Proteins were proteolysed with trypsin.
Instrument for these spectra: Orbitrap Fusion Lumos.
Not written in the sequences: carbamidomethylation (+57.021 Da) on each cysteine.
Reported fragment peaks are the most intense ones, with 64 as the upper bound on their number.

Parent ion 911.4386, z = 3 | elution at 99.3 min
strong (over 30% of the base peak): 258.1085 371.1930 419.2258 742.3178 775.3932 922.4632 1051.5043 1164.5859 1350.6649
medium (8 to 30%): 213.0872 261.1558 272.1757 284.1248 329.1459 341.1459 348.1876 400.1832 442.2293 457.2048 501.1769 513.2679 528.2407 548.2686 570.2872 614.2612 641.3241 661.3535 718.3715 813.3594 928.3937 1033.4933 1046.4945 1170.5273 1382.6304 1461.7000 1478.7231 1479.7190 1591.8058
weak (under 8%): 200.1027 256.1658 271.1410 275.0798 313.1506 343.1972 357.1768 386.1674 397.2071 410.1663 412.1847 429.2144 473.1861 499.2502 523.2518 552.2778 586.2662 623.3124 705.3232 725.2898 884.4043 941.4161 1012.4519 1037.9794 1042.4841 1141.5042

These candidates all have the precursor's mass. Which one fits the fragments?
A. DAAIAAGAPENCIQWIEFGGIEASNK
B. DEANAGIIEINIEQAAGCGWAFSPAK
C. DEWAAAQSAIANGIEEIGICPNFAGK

Candidate A: DAAIAAGAPENCIQWIEFGGIEASNK.

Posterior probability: 99%
Annotation: internal AAG (200.1027); internal AAI (256.1658); b3 (258.1085); y2 (261.1558); internal AAGA (271.1410); internal NC (275.0798); internal PEN (341.1459); a4 (343.1972); y3 (348.1876); internal GGIE (357.1768); b4 (371.1930); internal APEN (412.1847); y4 (419.2258); internal WIE (429.2144); b5 (442.2293); internal PENC (501.1769); b6 (513.2679); y5 (548.2686); b7-H2O (552.2778); b7 (570.2872); internal PENCI (614.2612); b8-H2O (623.3124); b8 (641.3241); y6 (661.3535); y7 (718.3715); internal PENCIQ (742.3178); y8 (775.3932); y9 (922.4632); y10-H2O (1033.4933); y18-NH3(2+) (1037.9794); y18(2+) (1046.4945); y10 (1051.5043); b12 (1141.5042); y11 (1164.5859); y12 (1350.6649); b14 (1382.6304); y13-NH3 (1461.7000); y13 (1478.7231); y13+i (1479.7190); y14 (1591.8058)